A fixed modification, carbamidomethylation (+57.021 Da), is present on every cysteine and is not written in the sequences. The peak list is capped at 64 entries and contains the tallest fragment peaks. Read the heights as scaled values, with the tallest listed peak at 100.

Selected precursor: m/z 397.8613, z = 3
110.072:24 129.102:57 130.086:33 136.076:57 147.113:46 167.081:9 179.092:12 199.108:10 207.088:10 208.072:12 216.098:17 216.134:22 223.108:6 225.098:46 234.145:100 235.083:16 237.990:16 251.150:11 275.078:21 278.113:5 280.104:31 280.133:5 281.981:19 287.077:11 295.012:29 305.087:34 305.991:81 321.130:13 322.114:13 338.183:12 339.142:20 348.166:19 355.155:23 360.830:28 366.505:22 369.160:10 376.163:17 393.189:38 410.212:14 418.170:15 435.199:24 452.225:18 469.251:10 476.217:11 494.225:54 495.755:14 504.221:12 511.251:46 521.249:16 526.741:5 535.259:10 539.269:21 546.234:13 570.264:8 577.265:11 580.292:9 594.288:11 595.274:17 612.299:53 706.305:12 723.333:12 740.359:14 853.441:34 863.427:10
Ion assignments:
147.11,y1 +K
234.15,y2 +S
199.11,y3 2+ +Y
511.25,y4 +N
612.30,y5 +T
740.36,y6 +Q
853.44,y7 +L
495.76,y8 2+ +H
539.27,y9 2+ +S
339.14,b3 +NSH
452.23,b4 +L
129.10,y1-H2O
130.09,y1-NH3
216.13,y2-H2O
494.23,y4-NH3
594.29,y5-H2O
595.27,y5-NH3
723.33,y6-NH3
321.13,b3-H2O
322.11,b3-NH3
435.20,b4-NH3
207.09,int(SH-H2O)
216.10,int(TN)
225.10,int(SH)
251.15,int(HL)
278.11,int(NY)
338.18,int(SHL)
110.07,imm(H)
136.08,imm(Y)
Peptide call: NSHLQTNYSK, highly likely
Modified residues: none
Molecular formula: C50H78N16O18
Precursor mass error: -5.0 ppm
From protein: N-terminal EF-hand calcium-binding protein 1 (NECAB1, Q8N987)
Residues: 312-321
Organism: Homo sapiens
Observed mass: 1190.562 Da

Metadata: This one is from Homo sapiens. Fragmentation by HCD.